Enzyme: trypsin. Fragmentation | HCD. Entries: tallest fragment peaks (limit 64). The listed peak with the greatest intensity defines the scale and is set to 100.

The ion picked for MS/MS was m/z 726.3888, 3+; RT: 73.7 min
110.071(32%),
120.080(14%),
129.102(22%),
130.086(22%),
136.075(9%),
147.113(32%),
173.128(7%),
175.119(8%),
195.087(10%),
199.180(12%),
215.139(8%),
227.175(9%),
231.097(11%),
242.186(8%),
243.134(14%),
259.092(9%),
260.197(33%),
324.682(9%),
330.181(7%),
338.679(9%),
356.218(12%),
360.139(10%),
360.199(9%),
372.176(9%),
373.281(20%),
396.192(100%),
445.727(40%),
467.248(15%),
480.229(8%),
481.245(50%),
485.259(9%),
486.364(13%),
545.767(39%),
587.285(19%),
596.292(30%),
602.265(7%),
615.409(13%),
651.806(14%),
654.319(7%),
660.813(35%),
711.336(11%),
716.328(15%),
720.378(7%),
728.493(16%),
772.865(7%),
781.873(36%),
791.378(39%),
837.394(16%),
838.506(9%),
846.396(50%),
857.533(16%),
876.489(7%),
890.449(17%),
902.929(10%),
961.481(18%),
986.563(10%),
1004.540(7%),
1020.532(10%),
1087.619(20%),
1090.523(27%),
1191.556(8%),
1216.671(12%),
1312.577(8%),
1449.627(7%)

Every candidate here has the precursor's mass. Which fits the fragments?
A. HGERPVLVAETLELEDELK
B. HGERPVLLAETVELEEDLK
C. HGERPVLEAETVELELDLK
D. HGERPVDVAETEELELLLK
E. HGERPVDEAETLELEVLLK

HGERPVDVAETEELELLLK, labeled D. Matched fragment ions of the b and y series: 6 for A, 6 for B, 6 for C, 27 for D and 10 for E.

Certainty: confident, 99%
Peak labels: 110.071 is imm H | 129.102 is y1-H2O | 130.086 is y1-NH3 | 147.113 is y1 | 195.087 is b2 | 199.180 is internal LL-CO | 215.139 is internal EL-CO | 227.175 is internal LL | 231.097 is internal ET | 242.186 is y2-H2O | 243.134 is internal EL | 259.092 is internal EE | 260.197 is y2 | 338.679 is b6++ | 356.218 is internal LEL | 360.139 is internal ETE | 372.176 is internal EEL | 373.281 is y3 | 396.192 is b7++ | 445.727 is b8++ | 480.229 is b4 | 481.245 is b9++ | 485.259 is internal ELEL | 486.364 is y4 | 545.767 is b10++ | 587.285 is b11-H2O++ | 596.292 is b11++ | 615.409 is y5 | 651.806 is b12-H2O++ | 660.813 is b12++ | 716.328 is b13-H2O++ | 720.378 is prec-H2O+++ | 728.493 is y6 | 772.865 is b14-H2O++ | 781.873 is b14++ | 791.378 is b7 | 837.394 is b15-H2O++ | 846.396 is b15++ | 857.533 is y7 | 890.449 is b8 | 902.929 is b16++ | 961.481 is b9 | 986.563 is y8 | 1020.532 is y18++ | 1087.619 is y9 | 1090.523 is b10 | 1216.671 is y10